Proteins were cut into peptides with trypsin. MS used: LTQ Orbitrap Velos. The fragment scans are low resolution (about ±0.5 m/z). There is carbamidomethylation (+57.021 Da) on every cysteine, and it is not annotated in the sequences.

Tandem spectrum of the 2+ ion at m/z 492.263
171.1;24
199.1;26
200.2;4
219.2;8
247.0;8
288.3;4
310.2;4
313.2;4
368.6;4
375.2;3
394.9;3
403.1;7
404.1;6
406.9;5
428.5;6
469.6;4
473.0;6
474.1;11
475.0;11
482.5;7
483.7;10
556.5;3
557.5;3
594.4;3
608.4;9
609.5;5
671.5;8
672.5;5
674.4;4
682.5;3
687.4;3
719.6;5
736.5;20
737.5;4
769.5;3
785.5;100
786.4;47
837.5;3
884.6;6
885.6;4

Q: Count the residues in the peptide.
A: 8 residues in total.

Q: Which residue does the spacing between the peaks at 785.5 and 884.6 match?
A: Observed 99.1, residue mass 99.1, matched to valine (V).

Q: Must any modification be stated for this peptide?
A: The answer is no.

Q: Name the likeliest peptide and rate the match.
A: VVNDFVYK
Posterior probability: 0.99

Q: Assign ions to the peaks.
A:
199.1	b2
310.2	y2
313.2	b3
483.7	precursor-18^2
556.5	y4
671.5	y5
672.5	y5 iso1
674.4	b6
785.5	y6
786.4	y6 iso1
837.5	b7
884.6	y7
885.6	y7 iso1

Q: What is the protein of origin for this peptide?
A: Cytochrome P450 (POPTR_014G072100, B9IC23, Populus trichocarpa), residues 248 to 255 (shared; other genes: 4).

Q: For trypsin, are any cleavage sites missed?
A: The peptide contains none.

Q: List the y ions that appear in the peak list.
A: y2, y4, y5, y6 and y7.